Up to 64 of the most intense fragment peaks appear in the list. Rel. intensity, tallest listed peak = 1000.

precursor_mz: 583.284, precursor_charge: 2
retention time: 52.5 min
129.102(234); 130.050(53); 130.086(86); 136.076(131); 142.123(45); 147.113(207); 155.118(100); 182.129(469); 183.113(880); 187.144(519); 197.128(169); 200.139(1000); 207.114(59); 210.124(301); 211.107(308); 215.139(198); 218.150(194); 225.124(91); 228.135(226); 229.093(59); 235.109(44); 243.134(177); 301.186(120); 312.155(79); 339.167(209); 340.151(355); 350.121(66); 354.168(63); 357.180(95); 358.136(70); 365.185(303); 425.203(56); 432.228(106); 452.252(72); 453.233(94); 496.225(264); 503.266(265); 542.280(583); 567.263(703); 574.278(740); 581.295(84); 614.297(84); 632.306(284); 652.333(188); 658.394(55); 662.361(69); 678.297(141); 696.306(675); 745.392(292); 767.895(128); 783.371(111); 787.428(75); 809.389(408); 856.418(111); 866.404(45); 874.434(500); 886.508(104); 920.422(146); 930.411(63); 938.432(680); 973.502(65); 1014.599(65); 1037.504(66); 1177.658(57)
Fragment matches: {"200.139": "a2", "574.278": "precursor-H2O²⁺", "567.263": "y5", "938.432": "y8", "696.306": "y6", "874.434": "y8-CH4SO", "809.389": "y7", "340.151": "b3-NH3", "211.107": "b2-NH3", "365.185": "y3", "210.124": "b2-H2O", "745.392": "y7-CH4SO", "632.306": "y6-CH4SO", "503.266": "y5-CH4SO", "496.225": "y4", "129.102": "y1-H2O", "228.135": "b2", "339.167": "b3-H2O", "147.113": "y1", "215.139": "int(EL-CO)", "218.150": "y2", "652.333": "b6-H2O", "243.134": "int(EL)", "920.422": "y8-H2O", "678.297": "y6-H2O", "301.186": "y3-CH4SO", "783.371": "b7-H2O", "432.228": "y4-CH4SO", "357.180": "b3", "453.233": "b4-NH3", "225.124": "int(EL-H2O)", "130.086": "y1-NH3", "581.295": "b5-H2O", "452.252": "b4-H2O", "350.121": "int(AMM(ox))", "1037.504": "y9", "973.502": "y9-CH4SO", "930.411": "b8-H2O"}
Peptide call: QVELEAMM(ox)AK
Confidence: confident
Modifications: oxidation on M8; Elemental formula: C48H84N12O17S2; Matched intensity: 71%; From protein: CAHS8 (RvY_03957-1, A0A1D1UQN2); Protein positions: 161-170; Protein's organism: Ramazzottius varieornatus

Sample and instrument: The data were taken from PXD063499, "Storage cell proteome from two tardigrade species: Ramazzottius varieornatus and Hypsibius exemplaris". Organisms in this study: Ramazzottius varieornatus and Hypsibius exemplaris. Sample details: material: storage cells; treatment: starved 48 h. Digestion of the proteins employed trypsin. Instrument and fragmentation method: Orbitrap Exploris 480, HCD.